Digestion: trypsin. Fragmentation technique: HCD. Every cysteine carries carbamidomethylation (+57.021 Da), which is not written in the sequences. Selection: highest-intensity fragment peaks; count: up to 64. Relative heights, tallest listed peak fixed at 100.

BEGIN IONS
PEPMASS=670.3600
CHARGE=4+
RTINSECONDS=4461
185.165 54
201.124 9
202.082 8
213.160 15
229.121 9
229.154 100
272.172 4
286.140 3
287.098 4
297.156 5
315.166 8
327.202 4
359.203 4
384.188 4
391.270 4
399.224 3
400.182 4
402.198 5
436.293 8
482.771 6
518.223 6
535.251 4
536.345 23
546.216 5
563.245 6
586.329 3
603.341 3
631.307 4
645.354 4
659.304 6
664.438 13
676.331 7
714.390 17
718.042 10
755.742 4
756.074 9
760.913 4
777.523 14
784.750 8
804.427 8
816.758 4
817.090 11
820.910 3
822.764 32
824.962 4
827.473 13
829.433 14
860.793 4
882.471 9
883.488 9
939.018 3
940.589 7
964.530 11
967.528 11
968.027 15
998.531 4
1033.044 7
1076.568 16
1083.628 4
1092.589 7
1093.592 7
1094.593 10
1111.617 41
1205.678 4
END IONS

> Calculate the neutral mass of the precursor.
2677.411 Da, obtained as 4 × (m/z − 1.00728).

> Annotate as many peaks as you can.
272.172: y2; 359.203: y3; 586.329: y5; 714.390: y6; 827.473: y7; 964.530: y8; 482.771: y8++; 1092.589: y9; 1205.678: y10; 603.341: y10++; 760.913: y13++; 824.962: y14++; 882.471: y15++; 939.018: y16++; 967.528: y17++; 645.354: y17+++; 1033.044: y18++; 1076.568: y19++; 718.042: y19+++; 755.742: y20+++; 784.750: y21+++; 822.764: y22+++; 213.160: b2; 327.202: b3; 185.165: a2; 286.140: GIN[Deamidated] internal; 297.156: INS-H2O internal; 315.166: INS internal; 402.198: NSLS internal; 756.074: y20+++ M+1; 968.027: y17++ M+1; 1093.592: y9 M+1

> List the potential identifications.
VINSLSMGIN[Deamidated]KSEVLQHIQNLSPR
Probability: 0.99

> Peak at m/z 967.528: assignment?
The ion y17++ accounts for m/z 967.528: the last 17 residues (GINKSEVLQHIQNLSPR), charge 2+.

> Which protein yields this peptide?
Collagen alpha-6(VI) chain (COL6A6, A6NMZ7), residues 279 to 302.

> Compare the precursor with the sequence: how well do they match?
The expected m/z is 670.3628, making the error -4.2 ppm.

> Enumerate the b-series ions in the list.
b2 and b3.